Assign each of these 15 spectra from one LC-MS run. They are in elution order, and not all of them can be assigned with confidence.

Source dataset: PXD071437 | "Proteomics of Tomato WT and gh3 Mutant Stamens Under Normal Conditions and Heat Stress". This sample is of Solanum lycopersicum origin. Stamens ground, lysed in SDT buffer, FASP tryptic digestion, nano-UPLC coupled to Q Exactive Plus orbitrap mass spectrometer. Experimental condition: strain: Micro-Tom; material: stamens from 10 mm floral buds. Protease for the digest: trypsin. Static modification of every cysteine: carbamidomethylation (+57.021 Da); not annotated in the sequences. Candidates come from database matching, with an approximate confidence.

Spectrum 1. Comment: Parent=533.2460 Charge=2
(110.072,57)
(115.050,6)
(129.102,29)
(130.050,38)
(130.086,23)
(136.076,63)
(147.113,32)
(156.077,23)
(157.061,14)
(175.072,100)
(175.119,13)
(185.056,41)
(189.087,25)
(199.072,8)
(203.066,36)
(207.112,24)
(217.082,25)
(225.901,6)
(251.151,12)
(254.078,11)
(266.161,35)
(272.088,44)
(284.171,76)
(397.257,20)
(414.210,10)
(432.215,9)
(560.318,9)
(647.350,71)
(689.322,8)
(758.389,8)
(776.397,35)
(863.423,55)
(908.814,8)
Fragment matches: y1 +K = 147.113; y2 +H = 284.171; y3 +L = 397.257; y4 +Y = 560.318; y5 +S = 647.350; y6 +E = 776.397; y7 +S = 863.423; y7^2 = 432.215; b2 +DS = 203.066; y1-H2O = 129.102; y1-NH3 = 130.086; y2-H2O = 266.161; y6-H2O = 758.389; b2-H2O = 185.056; b3-H2O = 272.088; a2 = 175.072; internal SE-CO = 189.087; internal SE-H2O = 199.072; internal SE = 217.082; internal LH = 251.151; internal YLH = 414.210; imm H = 110.072; imm Y = 136.076
Assignment: DSSESYLHK
ID confidence: 99%
Other candidates: none
Chemical formula: C45H68N12O18 | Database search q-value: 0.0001

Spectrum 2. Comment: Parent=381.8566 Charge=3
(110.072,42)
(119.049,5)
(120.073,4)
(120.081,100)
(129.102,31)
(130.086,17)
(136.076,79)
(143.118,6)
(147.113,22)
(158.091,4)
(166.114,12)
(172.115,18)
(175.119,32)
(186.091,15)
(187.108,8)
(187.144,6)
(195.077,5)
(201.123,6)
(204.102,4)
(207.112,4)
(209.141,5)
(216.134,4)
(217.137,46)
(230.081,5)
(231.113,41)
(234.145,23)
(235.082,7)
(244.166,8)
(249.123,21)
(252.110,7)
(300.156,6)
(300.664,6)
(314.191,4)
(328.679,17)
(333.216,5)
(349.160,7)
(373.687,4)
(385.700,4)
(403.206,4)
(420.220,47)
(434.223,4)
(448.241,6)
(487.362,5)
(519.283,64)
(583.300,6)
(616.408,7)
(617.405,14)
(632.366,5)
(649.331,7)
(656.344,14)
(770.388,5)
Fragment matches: y1 +R = 175.119; y4 +STG = 420.220; y5 +V = 519.283; y6 +H = 656.344; y6^2 = 328.679; y7 +N = 770.388; y7^2 = 385.700; y8^2 +P = 434.223; y1-NH3 = 158.091; a2 = 249.123; internal VS = 187.108; internal NH = 252.110; internal PNH = 349.160; imm H = 110.072; imm F = 120.081
Assignment: EFPNHVSTGR
ID confidence: 99%
Other candidates: none
Chemical formula: C49H74N16O16 | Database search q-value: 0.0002

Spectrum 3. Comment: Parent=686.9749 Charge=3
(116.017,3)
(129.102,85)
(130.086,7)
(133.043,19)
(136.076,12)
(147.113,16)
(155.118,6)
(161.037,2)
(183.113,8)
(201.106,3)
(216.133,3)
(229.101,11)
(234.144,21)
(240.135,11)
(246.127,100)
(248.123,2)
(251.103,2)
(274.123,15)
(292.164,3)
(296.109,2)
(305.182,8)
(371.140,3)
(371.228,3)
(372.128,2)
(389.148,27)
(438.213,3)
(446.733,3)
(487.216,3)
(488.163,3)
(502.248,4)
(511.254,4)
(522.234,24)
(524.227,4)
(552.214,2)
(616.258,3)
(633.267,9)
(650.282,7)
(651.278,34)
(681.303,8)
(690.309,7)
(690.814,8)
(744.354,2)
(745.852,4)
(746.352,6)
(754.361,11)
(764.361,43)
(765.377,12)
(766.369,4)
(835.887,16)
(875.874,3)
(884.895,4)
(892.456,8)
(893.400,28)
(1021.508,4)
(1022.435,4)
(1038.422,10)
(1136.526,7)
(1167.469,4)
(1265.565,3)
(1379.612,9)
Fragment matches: y1 +K = 147.113; y2 +S = 234.144; y3 +A = 305.182; y5 +GC = 522.234; y6 +E = 651.278; y7 +L = 764.361; y8 +K = 892.456; y8^2 = 446.733; y9 +E = 1021.508; y9^2 = 511.254; y10 +D = 1136.526; y11 +E = 1265.565; y12 +N = 1379.612; y12^2 = 690.309; y13^2 +K = 754.361; y14^2 +Y = 835.887; y15^2 +D = 893.400; b2 +CL = 274.123; b3 +D = 389.148; b4 +Y = 552.214; b8 = 1038.422; b9 +E = 1167.469; y1-H2O = 129.102; y1-NH3 = 130.086; y2-H2O = 216.133; y6-H2O = 633.267; y7-H2O = 746.352; y8-NH3^2 = 438.213; y9-H2O^2 = 502.248; y13-NH3^2 = 745.852; y15-NH3^2 = 884.895; b3-H2O = 371.140; a1 = 133.043; a2 = 246.127; prec-NH3^3 = 681.303; internal YK = 292.164; internal EKL = 371.228; internal KNED = 487.216; internal NEDE = 488.163; imm Y = 136.076; y12^2+i = 690.814
Assignment: CLDYKNEDEKLEGCASK
ID confidence: 99%
Other candidates: none
Chemical formula: C84H135N23O33S2 | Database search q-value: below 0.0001

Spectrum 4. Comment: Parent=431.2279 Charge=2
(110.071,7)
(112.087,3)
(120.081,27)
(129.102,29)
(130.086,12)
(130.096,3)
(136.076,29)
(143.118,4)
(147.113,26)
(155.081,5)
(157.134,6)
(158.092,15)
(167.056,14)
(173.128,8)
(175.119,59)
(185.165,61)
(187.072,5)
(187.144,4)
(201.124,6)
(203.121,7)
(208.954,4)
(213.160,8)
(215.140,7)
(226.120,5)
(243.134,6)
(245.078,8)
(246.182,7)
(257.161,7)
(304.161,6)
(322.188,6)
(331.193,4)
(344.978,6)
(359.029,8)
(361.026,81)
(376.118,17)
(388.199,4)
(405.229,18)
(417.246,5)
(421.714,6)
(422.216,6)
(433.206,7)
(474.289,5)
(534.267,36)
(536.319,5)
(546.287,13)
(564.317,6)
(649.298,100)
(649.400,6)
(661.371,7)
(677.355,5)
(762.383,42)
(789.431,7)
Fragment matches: y1 +R = 175.119; y3 +MV = 405.229; y4 +E = 534.267; y5 +D = 649.298; y6 +L = 762.383; b2 +VL = 213.160; y1-NH3 = 158.092; y2-NH3 = 257.161; y3-NH3 = 388.199; a2 = 185.165; internal DE = 245.078; internal DEM = 376.118; imm R-NH3 = 112.087
Assignment: VLDEMVR
ID confidence: 99%
Other candidates: none
Chemical formula: C36H64N10O12S | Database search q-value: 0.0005

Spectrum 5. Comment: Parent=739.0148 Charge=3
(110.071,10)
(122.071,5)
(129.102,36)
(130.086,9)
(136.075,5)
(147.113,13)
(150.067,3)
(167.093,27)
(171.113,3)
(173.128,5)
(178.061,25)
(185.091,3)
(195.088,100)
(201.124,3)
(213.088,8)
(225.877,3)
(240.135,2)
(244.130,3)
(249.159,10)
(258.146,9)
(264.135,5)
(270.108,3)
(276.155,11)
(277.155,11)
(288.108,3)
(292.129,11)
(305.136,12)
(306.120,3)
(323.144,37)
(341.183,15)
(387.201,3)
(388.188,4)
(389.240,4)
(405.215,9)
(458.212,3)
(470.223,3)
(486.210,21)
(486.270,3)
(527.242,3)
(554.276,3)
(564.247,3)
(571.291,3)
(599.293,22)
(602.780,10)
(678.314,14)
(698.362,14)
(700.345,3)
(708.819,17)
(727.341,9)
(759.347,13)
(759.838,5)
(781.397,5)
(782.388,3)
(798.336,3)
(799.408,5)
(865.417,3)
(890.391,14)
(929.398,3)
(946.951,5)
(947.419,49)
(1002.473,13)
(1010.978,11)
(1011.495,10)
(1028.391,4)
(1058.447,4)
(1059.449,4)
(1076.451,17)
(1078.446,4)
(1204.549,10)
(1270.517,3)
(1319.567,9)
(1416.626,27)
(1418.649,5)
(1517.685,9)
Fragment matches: y1 +K = 147.113; y2 +E = 276.155; y3 +L = 389.240; y5 +CE = 678.314; y7 +PD = 890.391; y8 +G = 947.419; y9 +E = 1076.451; y10 +K = 1204.549; y10^2 = 602.780; y11 +D = 1319.567; y12 +P = 1416.626; y12^2 = 708.819; y13 +T = 1517.685; y13^2 = 759.347; y15^2 +IV = 865.417; y16^2 +Y = 946.951; y17^2 +Q = 1010.978; b2 +GH = 195.088; b3 +Q = 323.144; b4 +Y = 486.210; b5 +I = 599.293; b6 +V = 698.362; b7 +T = 799.408; b9 +PD = 1011.495; y1-H2O = 129.102; y1-NH3 = 130.086; y2-H2O = 258.146; y8-H2O = 929.398; y9-H2O = 1058.447; y17-NH3^2 = 1002.473; b3-H2O = 305.136; b3-NH3 = 306.120; b7-H2O = 781.397; b7-NH3 = 782.388; a2 = 167.093; a4 = 458.212; internal VT-CO = 173.128; internal PD-CO = 185.091; internal VT = 201.124; internal PD = 213.088; internal DK = 244.130; internal YI-CO = 249.159; internal QY-CO = 264.135; internal GPD = 270.108; internal YI = 277.155; internal QY = 292.129; internal PDK = 341.183; internal QYI = 405.215; internal PDKE = 470.223; internal PDKEG = 527.242; imm H = 110.071; imm Y = 136.075; y9-H2O+i = 1059.449
Assignment: GHQYIVTPDKEGPDCELEK
ID confidence: 99%
Other candidates: none
Chemical formula: C95H147N25O34S | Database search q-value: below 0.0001

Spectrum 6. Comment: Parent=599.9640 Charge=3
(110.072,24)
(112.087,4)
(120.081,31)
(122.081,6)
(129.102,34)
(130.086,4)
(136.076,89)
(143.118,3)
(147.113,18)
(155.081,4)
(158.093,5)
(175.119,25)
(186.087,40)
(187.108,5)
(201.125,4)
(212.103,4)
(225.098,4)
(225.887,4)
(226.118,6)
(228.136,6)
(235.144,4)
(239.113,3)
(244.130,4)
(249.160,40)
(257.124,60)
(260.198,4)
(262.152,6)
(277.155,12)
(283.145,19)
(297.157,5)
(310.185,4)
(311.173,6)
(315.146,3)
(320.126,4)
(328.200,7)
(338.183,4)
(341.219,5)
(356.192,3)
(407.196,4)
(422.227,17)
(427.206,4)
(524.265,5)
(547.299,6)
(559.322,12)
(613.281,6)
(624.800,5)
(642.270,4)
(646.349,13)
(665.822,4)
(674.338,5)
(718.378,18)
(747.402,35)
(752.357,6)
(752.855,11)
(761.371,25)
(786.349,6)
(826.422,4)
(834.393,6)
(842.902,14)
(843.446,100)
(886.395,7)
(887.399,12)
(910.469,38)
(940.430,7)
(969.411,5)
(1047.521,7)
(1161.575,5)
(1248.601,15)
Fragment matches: y1 +R = 175.119; y2 +S = 262.152; y5 +PLS = 559.322; y6 +S = 646.349; y7 +T = 747.402; y8 +Y = 910.469; y9 +H = 1047.521; y9^2 = 524.265; y10 +N = 1161.575; y11 +S = 1248.601; y11^2 = 624.800; y12^2 +V = 674.338; y14^2 +SS = 761.371; y15^2 +Y = 842.902; b2 +IY = 277.155; y1-NH3 = 158.093; y12-NH3^2 = 665.822; y14-H2O^2 = 752.357; y14-NH3^2 = 752.855; y15-NH3^2 = 834.393; a2 = 249.160; internal SV = 187.108; internal LS = 201.125; imm H = 110.072; imm R-NH3 = 112.087; imm Y = 136.076
Assignment: IYSSVSNHYTSPLSSR
ID confidence: 99%
Other candidates: none
Chemical formula: C78H120N22O27 | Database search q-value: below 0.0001

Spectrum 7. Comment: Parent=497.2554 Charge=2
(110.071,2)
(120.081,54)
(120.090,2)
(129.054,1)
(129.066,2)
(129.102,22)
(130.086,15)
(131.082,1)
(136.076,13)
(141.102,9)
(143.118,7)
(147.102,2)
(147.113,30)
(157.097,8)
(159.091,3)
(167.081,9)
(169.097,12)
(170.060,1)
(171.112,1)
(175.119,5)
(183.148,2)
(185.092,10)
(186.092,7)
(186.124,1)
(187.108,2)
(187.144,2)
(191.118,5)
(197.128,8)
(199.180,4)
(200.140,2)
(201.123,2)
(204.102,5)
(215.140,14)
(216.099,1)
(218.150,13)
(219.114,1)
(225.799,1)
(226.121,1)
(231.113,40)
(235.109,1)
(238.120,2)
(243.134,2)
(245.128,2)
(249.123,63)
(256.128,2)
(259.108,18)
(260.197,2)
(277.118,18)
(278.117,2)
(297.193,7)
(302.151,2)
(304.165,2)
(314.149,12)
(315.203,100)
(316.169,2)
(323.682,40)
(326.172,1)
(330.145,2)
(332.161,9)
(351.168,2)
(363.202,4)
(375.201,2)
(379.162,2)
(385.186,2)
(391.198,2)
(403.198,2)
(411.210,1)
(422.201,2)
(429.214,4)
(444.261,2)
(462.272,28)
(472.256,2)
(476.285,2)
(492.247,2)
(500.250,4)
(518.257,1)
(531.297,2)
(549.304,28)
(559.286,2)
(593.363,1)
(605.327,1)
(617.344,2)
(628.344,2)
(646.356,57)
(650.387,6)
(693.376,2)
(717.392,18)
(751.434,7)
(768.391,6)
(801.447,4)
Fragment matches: y1 +K = 147.113; y2 +A = 218.150; y3 +P = 315.203; y4 +F = 462.272; y5 +S = 549.304; y6 +P = 646.356; y6^2 = 323.682; y7 +A = 717.392; b2 +EF = 277.118; y1-H2O = 129.102; y1-NH3 = 130.086; y2-H2O = 200.140; y2-NH3 = 201.123; y3-H2O = 297.193; y4-H2O = 444.261; y5-H2O = 531.297; y6-H2O = 628.344; b2-H2O = 259.108; b3-H2O = 330.145; a2 = 249.123; internal AP-CO = 141.102; internal PS-CO = 157.097; internal PS-H2O = 167.081; internal AP = 169.097; internal PS = 185.092; internal FA-CO = 191.118; internal FA = 219.114; internal SF = 235.109; internal APS-H2O = 238.120; internal FP = 245.128; internal APS = 256.128; internal PSF-H2O = 314.149; internal PSF = 332.161; internal FAPS = 403.198; internal PSFP = 429.214; internal PSFPA = 500.250; imm F = 120.081
Assignment: EFAPSFPAK
ID confidence: 99%
Other candidates: none
Chemical formula: C48H68N10O13 | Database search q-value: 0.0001

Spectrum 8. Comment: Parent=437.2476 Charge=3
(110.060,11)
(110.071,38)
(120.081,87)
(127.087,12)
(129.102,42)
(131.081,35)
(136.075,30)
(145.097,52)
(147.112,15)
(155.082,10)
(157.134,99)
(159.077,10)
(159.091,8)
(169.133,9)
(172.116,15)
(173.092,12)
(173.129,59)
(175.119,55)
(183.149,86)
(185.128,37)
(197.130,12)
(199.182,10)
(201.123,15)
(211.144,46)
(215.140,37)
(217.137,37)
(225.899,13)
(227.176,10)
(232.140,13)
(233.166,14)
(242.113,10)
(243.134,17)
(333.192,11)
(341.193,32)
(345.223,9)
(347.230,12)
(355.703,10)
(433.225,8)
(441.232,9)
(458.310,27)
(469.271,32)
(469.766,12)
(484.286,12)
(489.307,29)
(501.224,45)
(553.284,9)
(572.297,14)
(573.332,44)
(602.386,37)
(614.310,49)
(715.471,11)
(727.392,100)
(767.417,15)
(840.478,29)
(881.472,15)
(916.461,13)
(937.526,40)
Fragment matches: y1 +K = 147.112; y3 +HG = 341.193; y4 +C = 501.224; y5 +L = 614.310; y6 +L = 727.392; y7 +I = 840.478; y8 +P = 937.526; y8^2 = 469.271; b2 +AT = 173.092; y1-H2O = 129.102; b2-H2O = 155.082; b3-H2O = 242.113; a2 = 145.097; imm H = 110.071
Assignment: ATSLPILLCHGK
ID confidence: 99%
Other candidates: none
Chemical formula: C58H100N16O16S | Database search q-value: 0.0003

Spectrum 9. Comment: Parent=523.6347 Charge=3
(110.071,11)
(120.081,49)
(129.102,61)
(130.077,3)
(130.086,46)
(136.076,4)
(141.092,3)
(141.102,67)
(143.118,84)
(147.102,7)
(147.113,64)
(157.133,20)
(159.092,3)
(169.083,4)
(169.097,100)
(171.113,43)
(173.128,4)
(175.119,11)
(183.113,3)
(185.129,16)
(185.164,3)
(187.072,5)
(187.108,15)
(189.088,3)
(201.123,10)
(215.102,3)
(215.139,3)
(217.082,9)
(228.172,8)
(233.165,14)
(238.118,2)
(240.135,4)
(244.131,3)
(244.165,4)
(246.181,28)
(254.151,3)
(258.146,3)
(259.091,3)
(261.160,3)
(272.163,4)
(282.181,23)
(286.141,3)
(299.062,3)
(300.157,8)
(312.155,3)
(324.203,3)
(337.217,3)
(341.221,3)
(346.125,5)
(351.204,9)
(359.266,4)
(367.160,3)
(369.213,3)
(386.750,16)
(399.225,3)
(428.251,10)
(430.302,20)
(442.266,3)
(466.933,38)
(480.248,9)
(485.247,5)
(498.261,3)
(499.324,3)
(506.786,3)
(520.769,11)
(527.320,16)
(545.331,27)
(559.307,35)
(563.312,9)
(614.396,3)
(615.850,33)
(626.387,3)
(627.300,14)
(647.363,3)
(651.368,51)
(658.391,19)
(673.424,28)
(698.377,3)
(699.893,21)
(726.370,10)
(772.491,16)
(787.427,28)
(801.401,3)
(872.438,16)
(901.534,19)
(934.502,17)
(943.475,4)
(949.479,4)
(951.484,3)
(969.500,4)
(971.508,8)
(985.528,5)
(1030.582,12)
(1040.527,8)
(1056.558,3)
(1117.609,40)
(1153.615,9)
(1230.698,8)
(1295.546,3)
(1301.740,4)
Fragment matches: y1 +K = 147.113; y2 +V = 246.181; y3 +L = 359.266; y4 +A = 430.302; y5 +D = 545.331; y6 +K = 673.424; y6^2 = 337.217; y7 +V = 772.491; y7^2 = 386.750; y8 +E = 901.534; y9 +E = 1030.582; y10 +S = 1117.609; y10^2 = 559.307; y11 +L = 1230.698; y11^2 = 615.850; y12 +A = 1301.740; y12^2 = 651.368; y13^2 +P = 699.893; y13^3 = 466.933; b2 +VA = 171.113; y1-H2O = 129.102; y1-NH3 = 130.086; y2-H2O = 228.172; y5-H2O = 527.320; y8-H2O^2 = 442.266; y9-H2O^2 = 506.786; a2 = 143.118; internal AP-CO = 141.102; internal AL-CO = 157.133; internal AP = 169.097; internal LS-CO = 173.128; internal LS-H2O = 183.113; internal AL = 185.129; internal DA = 187.072; internal SE-CO = 189.088; internal LS = 201.123; internal SE = 217.082; internal APA = 240.135; internal KD = 244.131; internal ALS-H2O = 254.151; internal EE = 259.091; internal ALS = 272.163; internal PAL = 282.181; internal DAL = 300.157; internal SEE = 346.125; internal PALS = 369.213; internal DALV = 399.225; internal KDAL = 428.251; internal PALSEE = 627.300
Assignment: VAPALSEEVKDALVK
ID confidence: 99%
Other candidates: none
Chemical formula: C70H121N17O23 | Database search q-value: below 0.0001

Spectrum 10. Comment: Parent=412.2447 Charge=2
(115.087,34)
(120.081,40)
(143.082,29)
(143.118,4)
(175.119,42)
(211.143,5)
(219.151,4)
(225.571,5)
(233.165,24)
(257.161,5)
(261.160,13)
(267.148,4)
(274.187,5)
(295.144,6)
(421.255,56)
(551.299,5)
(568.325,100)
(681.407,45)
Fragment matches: y1 +R = 175.119; y2 +V = 274.187; y3 +F = 421.255; y4 +F = 568.325; y5 +L = 681.407; b2 +AA = 143.082; y2-NH3 = 257.161; y4-NH3 = 551.299; a2 = 115.087; internal LF-CO = 233.165; internal LF = 261.160; internal FF-CO = 267.148; internal FF = 295.144; imm F = 120.081
Assignment: AALFFVR
ID confidence: 99%
Other candidates: none
Chemical formula: C41H62N10O8 | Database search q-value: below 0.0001

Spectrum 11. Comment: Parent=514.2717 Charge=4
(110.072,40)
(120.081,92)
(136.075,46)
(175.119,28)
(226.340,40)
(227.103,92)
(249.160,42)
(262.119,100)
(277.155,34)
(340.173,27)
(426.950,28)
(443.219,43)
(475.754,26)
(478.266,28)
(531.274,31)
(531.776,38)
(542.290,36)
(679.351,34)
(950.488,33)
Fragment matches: y1 +R = 175.119; y3 +HM = 443.219; y4 +V = 542.290; y5 +H = 679.351; y5^2 = 340.173; y8 +SAL = 950.488; y8^2 = 475.754; b2 +IY = 277.155; y9-NH3^2 = 531.274; a2 = 249.160; internal PE = 227.103; internal FN = 262.119; imm H = 110.072; imm F = 120.081; imm Y = 136.075; y9-NH3^2+i = 531.776
Assignment: IYFNLPEVQSALHVHMR
ID confidence: 90%
Other candidates: none
Chemical formula: C94H144N26O24S | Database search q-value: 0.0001

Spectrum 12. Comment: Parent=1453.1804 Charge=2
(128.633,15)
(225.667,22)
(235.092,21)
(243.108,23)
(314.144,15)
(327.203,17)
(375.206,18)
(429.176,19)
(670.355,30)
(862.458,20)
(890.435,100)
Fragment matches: y2 +SE = 235.092; b2 +NQ = 243.108; b3 +A = 314.144; b4 +D = 429.176; b6 +KL = 670.355; b8 +GY = 890.435; internal NLV = 327.203
Assignment: NQADKLGYPYELDNYNEAFNLVVSE
ID confidence: 90%
Other candidates: none
Chemical formula: C130H189N31O45 | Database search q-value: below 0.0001

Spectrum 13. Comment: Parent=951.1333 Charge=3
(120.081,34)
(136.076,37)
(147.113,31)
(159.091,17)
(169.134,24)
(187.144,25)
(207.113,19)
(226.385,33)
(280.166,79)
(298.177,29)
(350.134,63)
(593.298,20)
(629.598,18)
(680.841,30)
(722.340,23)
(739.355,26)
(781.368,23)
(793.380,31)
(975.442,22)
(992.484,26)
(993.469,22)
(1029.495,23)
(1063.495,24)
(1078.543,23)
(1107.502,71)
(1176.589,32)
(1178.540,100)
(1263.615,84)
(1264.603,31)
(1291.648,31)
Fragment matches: y1 +K = 147.113; y5 = 593.298; y6 +E = 722.340; y7 +A = 793.380; y9 +QA = 992.484; y10 +D = 1107.502; y11 +A = 1178.540; b3 +SFD = 350.134; b9 = 1063.495; b10 +L = 1176.589; b11 +S = 1263.615; b12^2 +P = 680.841; y9-NH3 = 975.442; a2 = 207.113; internal LSP-H2O = 280.166; internal LSP = 298.177; imm F = 120.081
Assignment: SFDILDKEDLSPVTIADQAAEESMVK
ID confidence: 90%
Other candidates: none
Chemical formula: C123H199N29O46S | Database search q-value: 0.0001

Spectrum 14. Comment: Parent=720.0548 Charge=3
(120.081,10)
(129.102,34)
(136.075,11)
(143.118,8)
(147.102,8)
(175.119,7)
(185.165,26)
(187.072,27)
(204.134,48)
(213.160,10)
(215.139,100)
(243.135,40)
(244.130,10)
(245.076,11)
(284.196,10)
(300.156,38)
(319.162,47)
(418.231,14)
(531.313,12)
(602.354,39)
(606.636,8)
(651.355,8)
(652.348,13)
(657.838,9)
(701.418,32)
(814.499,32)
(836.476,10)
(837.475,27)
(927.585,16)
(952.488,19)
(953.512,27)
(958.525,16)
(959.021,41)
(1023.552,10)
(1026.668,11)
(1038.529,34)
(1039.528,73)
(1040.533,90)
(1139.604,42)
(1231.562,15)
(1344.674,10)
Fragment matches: y2 +GK = 204.134; y3 +D = 319.162; y4 +V = 418.231; y5 +L = 531.313; y6 +A = 602.354; y7 +V = 701.418; y8 +I = 814.499; y9 +L = 927.585; y10 +V = 1026.668; y16^2 = 836.476; y18^2 +DE = 958.525; b2 +LE = 243.135; b11 = 1231.562; b12 +L = 1344.674; y1-H2O = 129.102; a2 = 215.139; internal VL-CO = 185.165; internal VL = 213.160; internal DK = 244.130; internal ED = 245.076; internal IVA = 284.196
Assignment: LEDESDSIDKVLIVALVDGK
ID confidence: 99%
Other candidates: none
Chemical formula: C94H160N22O35 | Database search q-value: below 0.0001

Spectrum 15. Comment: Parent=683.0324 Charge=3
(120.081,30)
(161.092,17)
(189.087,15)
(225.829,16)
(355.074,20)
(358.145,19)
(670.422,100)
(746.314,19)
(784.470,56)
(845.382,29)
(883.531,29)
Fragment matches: y6 = 670.422; y7 +N = 784.470; y8 +V = 883.531; b2 +ST = 189.087; a2 = 161.092; internal PME = 358.145
Assignment: STPMEYAATVIVNPLTALR
ID confidence: 60%
Other candidates: none